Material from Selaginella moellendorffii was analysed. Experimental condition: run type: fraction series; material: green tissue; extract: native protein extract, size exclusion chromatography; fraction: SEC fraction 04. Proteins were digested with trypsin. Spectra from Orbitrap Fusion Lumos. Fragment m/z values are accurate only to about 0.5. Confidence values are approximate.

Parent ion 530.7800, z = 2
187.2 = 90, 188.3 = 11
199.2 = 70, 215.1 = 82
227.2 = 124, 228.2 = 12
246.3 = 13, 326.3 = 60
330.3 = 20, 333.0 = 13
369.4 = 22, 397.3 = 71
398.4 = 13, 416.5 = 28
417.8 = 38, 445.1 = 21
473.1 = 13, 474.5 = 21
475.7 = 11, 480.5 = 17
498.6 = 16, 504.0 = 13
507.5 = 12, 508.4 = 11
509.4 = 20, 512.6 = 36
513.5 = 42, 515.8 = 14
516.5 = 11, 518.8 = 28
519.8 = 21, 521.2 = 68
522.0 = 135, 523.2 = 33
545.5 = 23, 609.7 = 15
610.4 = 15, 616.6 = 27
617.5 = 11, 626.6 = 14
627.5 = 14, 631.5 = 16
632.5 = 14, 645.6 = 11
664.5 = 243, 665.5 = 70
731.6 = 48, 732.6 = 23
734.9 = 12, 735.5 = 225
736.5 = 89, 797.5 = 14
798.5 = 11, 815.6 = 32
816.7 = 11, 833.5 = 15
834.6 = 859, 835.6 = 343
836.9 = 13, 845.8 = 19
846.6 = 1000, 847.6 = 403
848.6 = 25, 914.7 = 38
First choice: TIDDAEGIVK (prob. 99%)
Precursor error: +0.6 ppm
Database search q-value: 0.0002
Neutral mass: 1059.545 Da
Annotation:
846.6	y8
847.6	y8 iso1
522.0	precursor-18^2
187.2	a2
215.1	b2
731.6	y7
914.7	b9
815.6	b8
416.5	y4
616.6	y6
545.5	y5
732.6	y7 iso1
816.7	b8 iso1
617.5	y6 iso1